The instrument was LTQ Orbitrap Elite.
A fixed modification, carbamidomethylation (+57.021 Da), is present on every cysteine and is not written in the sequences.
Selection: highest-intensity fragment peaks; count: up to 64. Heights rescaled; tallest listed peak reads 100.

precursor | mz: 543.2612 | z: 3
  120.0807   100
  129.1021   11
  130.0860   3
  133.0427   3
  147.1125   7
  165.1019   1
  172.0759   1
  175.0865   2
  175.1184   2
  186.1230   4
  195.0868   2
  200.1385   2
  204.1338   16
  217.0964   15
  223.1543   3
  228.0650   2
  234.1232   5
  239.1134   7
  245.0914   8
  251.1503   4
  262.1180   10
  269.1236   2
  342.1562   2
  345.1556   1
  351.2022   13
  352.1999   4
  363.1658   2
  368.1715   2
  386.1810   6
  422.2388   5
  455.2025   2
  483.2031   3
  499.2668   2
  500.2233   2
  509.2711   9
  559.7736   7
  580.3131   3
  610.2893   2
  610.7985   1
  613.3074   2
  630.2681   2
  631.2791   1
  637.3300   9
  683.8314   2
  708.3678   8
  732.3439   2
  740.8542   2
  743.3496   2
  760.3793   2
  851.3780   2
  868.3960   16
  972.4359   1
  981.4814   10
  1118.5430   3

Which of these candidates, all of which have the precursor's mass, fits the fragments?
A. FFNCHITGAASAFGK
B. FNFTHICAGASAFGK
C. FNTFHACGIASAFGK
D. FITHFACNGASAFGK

Candidate B: FNFTHICAGASAFGK. Compare the matched b and y ions: 9 for A, 16 for B, 13 for C and 9 for D.

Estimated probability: 0.99
Peak assignments: 147.1125: y1; 204.1338: y2; 351.2022: y3; 422.2388: y4; 509.2711: y5; 580.3131: y6; 637.3300: y7; 708.3678: y8; 868.3960: y9; 981.4814: y10; 1118.5430: y11; 559.7736: y11²⁺; 683.8314: y13²⁺; 740.8542: y14²⁺; 262.1180: b2; 760.3793: b6; 129.1021: y1-H2O; 130.0860: y1-NH3; 186.1230: y2-H2O; 851.3780: y9-NH3; 245.0914: b2-NH3; 630.2681: b5-NH3; 743.3496: b6-NH3; 234.1232: a2; 223.1543: HI-CO internal; 239.1134: TH internal; 251.1503: HI internal; 345.1556: ICA internal; 352.1999: THI internal; 363.1658: NFT internal; 368.1715: FTH-H2O internal; 386.1810: FTH internal; 499.2668: FTHI internal; 500.2233: NFTH internal; 120.0807: Imm-F; 133.0427: Imm-C(cam); 631.2791: b5-NH3 M+1